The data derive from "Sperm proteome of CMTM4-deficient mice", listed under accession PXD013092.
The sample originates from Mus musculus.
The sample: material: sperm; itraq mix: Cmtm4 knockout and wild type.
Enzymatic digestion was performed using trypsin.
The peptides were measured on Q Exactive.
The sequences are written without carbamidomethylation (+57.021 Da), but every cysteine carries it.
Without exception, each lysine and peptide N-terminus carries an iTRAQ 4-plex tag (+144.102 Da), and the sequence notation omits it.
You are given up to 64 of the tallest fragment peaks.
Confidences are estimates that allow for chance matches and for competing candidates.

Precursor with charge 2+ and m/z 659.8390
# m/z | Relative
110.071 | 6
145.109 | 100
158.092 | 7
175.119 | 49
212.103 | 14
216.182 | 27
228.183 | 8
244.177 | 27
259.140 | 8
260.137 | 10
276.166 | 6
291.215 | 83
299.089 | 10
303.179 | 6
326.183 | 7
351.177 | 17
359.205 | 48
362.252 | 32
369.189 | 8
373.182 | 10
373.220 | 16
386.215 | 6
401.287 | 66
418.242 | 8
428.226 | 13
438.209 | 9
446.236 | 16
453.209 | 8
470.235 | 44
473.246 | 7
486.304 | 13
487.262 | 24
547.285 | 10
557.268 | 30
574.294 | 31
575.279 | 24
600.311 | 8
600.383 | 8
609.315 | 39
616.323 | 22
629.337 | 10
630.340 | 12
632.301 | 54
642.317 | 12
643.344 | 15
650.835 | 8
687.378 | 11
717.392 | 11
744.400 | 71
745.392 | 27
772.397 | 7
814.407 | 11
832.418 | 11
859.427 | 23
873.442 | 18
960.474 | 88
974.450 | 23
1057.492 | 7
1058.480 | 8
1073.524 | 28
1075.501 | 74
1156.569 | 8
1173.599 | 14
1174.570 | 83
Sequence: DVQGSLDLDGR (very likely, 90%)
Modifications: only the fixed ones
Error: -0.9 ppm
Explained intensity: 36%
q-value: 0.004
Stretches of unproven order: G4-L6, L8-G10
Annotation:
- 145.109: whole tag
- 158.092: y1-17
- 175.119: y1
- 260.137: b1
- 359.205: b2
- 470.235: b3-17
- 487.262: b3
- 557.268: y5-18
- 575.279: y5
- 650.835: prec-18^2+
- 744.400: b6
- 814.407: y8-18
- 832.418: y8
- 859.427: b7
- 960.474: y9